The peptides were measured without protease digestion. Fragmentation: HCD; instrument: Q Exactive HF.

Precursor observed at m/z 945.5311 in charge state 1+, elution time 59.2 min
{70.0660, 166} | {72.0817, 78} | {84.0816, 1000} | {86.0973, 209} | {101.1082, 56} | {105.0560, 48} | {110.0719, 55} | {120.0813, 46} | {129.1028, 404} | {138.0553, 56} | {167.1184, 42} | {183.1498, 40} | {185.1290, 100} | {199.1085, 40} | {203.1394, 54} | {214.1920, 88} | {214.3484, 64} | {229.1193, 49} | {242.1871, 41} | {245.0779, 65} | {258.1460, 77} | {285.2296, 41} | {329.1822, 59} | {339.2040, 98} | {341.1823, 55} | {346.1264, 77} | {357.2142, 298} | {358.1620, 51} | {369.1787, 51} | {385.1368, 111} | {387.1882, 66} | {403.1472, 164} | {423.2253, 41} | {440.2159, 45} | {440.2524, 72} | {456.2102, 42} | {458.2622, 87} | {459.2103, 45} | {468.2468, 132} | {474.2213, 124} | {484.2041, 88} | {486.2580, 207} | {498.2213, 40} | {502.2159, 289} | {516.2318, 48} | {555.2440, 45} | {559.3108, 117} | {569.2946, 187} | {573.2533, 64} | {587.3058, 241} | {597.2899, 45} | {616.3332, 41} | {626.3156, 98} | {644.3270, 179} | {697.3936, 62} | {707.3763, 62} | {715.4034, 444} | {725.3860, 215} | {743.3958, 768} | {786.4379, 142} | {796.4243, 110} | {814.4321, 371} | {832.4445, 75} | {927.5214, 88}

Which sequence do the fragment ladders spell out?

The precursor ion (m/z 945.5311, charge 1+) has a neutral mass of 944.524 Da.

From a start of one proton (1.007), the b ions read from the N-terminal end:
b2 242.1871: +241.1798 = possibly K + L/I
b3 357.2142: +115.0271 = D
b4 486.2580: +129.0438 = E
b5 587.3058: +101.0478 = T
b6 644.3270: +57.0212 = G
b7 743.3958: +99.0688 = V
b8 814.4321: +71.0363 = A
Mass difference, last b ion to MH+ minus H2O: 113.09 = L/I

These singly charged ions give only part of the sequence: <241.1798>DETGVAL. L stands for leucine or isoleucine, which have the same mass.

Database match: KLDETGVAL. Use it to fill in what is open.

Gap 241.1798 -> KL (241.179)
Calculated mass 944.518 Da; observed 944.524 Da.

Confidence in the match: firm, 99%
Fragment matches:
72.0817: imm V
84.0816: imm K-NH3
86.0973: imm L/I
101.1082: a1
185.1290: y2-H2O
203.1394: y2
214.1920: a2
229.1193: int LD
242.1871: b2
245.0779: int DE
258.1460: int TGV
329.1822: int TGVA
346.1264: int DET
357.2142: b3
358.1620: int LDE
387.1882: int ETGV
403.1472: int DETG
458.2622: a4
459.2103: int LDET
468.2468: b4-H2O
486.2580: b4
559.3108: a5
569.2946: b5-H2O
587.3058: b5
616.3332: a6
626.3156: b6-H2O
644.3270: b6
715.4034: a7
725.3860: b7-H2O
743.3958: b7
786.4379: a8
796.4243: b8-H2O
814.4321: b8
927.5214: precursor-H2O